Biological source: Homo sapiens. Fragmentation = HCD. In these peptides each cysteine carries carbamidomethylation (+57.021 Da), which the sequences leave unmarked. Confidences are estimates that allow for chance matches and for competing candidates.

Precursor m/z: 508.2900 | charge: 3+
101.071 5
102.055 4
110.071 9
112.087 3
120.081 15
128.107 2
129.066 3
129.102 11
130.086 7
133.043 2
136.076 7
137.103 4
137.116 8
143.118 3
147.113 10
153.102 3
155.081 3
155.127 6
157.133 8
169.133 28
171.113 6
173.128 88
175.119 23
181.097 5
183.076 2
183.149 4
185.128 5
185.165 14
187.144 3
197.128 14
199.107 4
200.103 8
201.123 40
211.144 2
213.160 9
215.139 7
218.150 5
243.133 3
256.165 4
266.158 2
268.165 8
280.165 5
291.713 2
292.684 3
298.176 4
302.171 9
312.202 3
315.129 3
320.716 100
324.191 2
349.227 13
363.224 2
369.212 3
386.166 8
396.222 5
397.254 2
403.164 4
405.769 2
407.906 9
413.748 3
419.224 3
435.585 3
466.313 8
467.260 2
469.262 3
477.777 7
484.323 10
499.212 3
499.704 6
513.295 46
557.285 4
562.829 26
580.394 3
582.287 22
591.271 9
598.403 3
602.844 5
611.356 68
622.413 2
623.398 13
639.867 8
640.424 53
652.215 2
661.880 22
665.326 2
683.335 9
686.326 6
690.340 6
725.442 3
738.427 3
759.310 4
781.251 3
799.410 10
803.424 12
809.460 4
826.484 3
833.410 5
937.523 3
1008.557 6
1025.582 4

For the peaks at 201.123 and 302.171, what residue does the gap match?
With a residue mass of 101.048, threonine (T) matches the gap of 101.048.

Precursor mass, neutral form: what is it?
1521.848 Da [(m/z − 1.00728) × 3].

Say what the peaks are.
m/z 175.119: y1 +R
m/z 640.424: y5
m/z 320.716: y5^2
m/z 826.484: y7 +AD
m/z 413.748: y7^2
m/z 477.777: y8^2 +Q
m/z 1025.582: y9 +A
m/z 513.295: y9^2
m/z 562.829: y10^2 +V
m/z 611.356: y11^2 +P
m/z 407.906: y11^3
m/z 661.880: y12^2 +T
m/z 201.123: b2 +SL
m/z 302.171: b3 +T
m/z 623.398: y5-17
m/z 312.202: y5-17^2
m/z 738.427: y6-17
m/z 809.460: y7-17
m/z 937.523: y8-17
m/z 469.262: y8-17^2
m/z 1008.557: y9-17
m/z 602.844: y11-17^2
m/z 173.128: a2
m/z 143.118: int VA-28
m/z 169.133: int PV-28
m/z 171.113: int VA
m/z 181.097: int TP-18
m/z 183.149: int PL-28
m/z 185.165: int LV-28
m/z 187.144: int LT-28
m/z 197.128: int PV
m/z 199.107: int TP
m/z 200.103: int AQ
m/z 211.144: int PL
m/z 213.160: int LV
m/z 215.139: int LT
m/z 268.165: int PVA
m/z 280.165: int TPV-18
m/z 298.176: int TPV
m/z 315.129: int QAD
m/z 369.212: int TPVA
m/z 386.166: int AQAD
m/z 396.222: int PVAQ
m/z 466.313: int PLVR
m/z 467.260: int PVAQA
m/z 582.287: int PVAQAD
m/z 101.071: immonium Q
m/z 112.087: immonium R-17

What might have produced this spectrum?
SLTPVAQADPLVRR
Assignment confidence: 90%